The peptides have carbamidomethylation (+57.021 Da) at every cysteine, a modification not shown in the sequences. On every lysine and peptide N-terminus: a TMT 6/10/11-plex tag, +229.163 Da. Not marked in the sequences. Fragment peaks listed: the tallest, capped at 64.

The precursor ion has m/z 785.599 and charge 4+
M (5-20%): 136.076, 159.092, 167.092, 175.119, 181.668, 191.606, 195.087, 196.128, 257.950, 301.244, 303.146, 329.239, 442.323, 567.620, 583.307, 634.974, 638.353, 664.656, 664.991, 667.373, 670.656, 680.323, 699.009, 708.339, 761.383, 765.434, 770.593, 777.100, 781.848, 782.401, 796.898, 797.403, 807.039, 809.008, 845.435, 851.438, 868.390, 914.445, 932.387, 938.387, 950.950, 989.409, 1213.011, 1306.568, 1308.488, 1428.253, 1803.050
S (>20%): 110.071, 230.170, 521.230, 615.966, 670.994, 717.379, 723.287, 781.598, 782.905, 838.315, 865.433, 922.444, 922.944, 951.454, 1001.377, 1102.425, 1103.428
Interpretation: VICDGAYRPVCAHDGHTYDSDCWR (prob. 99%)
PTMs: only the fixed ones; Molecular formula: C130[13C]4H196N39[15N]O42S3; Intensity explained: 43%; From protein: Agrin (AGRN, A0ABI7YBZ4); Position in protein: 314-337; Organism: Felis catus; Observed mass: 3138.367 Da
Fragment ions: 1103.428 [y8 iso1], 922.944 [b14^2+ iso1], 110.071 [immonium H], 1102.425 [y8], 521.230 [y3], 1001.377 [y7], 838.315 [y6], 717.379 [b4], 723.287 [y5], 230.170 [intact tag], 922.444 [b14^2+], 442.323 [b2], 136.076 [immonium Y], 845.435 [b6], 175.119 [y1], 329.239 [b1], 950.950 [b15^2+], 159.092 [immonium W], 301.244 [a1]

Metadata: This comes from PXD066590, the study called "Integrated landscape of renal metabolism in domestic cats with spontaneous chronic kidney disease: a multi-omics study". Sample source (organism): Felis catus. Experimental condition: material: kidney medulla. Proteolytic enzyme: trypsin. Measured on Orbitrap Fusion Lumos.